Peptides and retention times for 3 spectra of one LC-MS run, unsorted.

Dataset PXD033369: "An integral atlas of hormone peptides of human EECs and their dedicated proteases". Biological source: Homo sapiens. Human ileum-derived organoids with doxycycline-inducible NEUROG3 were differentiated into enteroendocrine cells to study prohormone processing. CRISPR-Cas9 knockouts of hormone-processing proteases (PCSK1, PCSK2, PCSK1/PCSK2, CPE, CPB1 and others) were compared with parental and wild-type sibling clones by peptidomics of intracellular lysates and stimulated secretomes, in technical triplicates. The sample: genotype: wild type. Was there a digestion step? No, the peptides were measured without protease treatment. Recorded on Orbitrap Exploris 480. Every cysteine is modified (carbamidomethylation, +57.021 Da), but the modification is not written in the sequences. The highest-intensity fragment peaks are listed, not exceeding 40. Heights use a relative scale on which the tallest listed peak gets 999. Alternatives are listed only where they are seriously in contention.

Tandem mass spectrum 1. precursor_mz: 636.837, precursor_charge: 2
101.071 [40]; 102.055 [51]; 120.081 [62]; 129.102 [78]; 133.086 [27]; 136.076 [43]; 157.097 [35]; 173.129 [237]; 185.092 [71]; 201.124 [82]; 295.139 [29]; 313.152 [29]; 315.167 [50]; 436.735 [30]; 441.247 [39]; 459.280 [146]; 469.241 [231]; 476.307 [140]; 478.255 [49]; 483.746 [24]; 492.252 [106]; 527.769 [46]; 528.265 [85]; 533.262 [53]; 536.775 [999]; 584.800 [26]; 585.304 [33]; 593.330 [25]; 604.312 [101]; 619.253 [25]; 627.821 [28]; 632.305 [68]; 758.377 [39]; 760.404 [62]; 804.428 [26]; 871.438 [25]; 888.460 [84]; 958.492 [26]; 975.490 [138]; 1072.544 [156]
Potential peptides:
1. SLPSQKYPGPQA | 0.99
Peak labels: y10²⁺ at 536.775, a2 at 173.129, y5 at 469.241, y10 at 1072.544, y9 at 975.490, internal PSQKY at 604.312, y10-NH3²⁺ at 528.265, y8 at 888.460, b2 at 201.124, internal PS at 185.092, y6 at 632.305, y7 at 760.404, y3 at 315.167, y10-H2O²⁺ at 527.769, imm Y at 136.076, imm Q at 101.071, internal PSQK at 441.247, internal PS-CO at 157.097, y11-NH3²⁺ M+1 at 585.304, internal PSQ-H2O at 295.139, internal PSQ at 313.152, y11-NH3²⁺ at 584.800, b7 at 804.428, y8-NH3 at 871.438
Elution time: 29.2 minutes

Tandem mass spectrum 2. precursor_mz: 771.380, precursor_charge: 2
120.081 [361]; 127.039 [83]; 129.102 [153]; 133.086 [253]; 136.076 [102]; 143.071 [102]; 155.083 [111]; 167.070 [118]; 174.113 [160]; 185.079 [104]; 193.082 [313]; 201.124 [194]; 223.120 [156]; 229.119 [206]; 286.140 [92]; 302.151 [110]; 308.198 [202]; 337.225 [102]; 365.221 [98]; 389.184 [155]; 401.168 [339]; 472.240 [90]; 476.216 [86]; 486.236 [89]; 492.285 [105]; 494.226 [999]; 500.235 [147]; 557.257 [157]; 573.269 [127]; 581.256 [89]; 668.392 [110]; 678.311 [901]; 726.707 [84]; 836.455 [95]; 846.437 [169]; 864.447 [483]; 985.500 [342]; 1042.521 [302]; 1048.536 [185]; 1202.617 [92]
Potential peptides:
1. DLGDVGPPIPSPGFSS | 0.99
Peak labels: y5 at 494.226, y7 at 678.311, b9 at 864.447, imm F at 120.081, y10 at 985.500, b4 at 401.168, y2 at 193.082, y11 at 1042.521, b2 at 229.119, internal PPI at 308.198, a2 at 201.124, b11 at 1048.536, b9-H2O at 846.437, b6 at 557.257, internal SPGF at 389.184, b5 at 500.235, internal PSPGFS at 573.269, internal GP at 155.083, internal PGF at 302.151, internal PPIPS at 492.285, internal GPPI at 365.221, a9 at 836.455, b3 at 286.140, b13 at 1202.617, a5 at 472.240, internal PSPGF at 486.236, y6 at 581.256, y5-H2O at 476.216
Elution time: 74.5 minutes

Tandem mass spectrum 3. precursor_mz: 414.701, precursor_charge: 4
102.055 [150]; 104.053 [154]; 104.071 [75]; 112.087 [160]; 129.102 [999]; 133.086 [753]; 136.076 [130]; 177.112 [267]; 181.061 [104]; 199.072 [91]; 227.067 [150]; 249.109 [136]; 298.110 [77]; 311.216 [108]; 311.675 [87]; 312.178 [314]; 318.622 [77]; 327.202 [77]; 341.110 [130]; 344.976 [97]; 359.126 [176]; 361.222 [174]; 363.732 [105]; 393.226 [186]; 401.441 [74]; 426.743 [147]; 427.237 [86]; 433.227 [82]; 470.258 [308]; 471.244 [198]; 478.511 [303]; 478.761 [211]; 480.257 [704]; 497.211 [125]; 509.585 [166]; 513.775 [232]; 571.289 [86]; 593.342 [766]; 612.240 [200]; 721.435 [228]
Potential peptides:
1. EDNRDSSMKLSFRA | 0.99
Peak labels: y5 at 593.342, y4 at 480.257, y8²⁺ at 470.258, y9²⁺ at 513.775, y6 at 721.435, b5-H2O at 612.240, y12³⁺ at 471.244, y3 at 393.226, y6²⁺ at 361.222, y13³⁺ at 509.585, imm R-NH3 at 112.087, imm M at 104.053, b2-H2O at 227.067, a1 at 102.055, y7²⁺ at 426.743, b4-H2O²⁺ at 249.109, b3-H2O at 341.110, b4-H2O at 497.211, y10²⁺ at 571.289, y11³⁺ at 433.227
Elution time: 39.6 minutes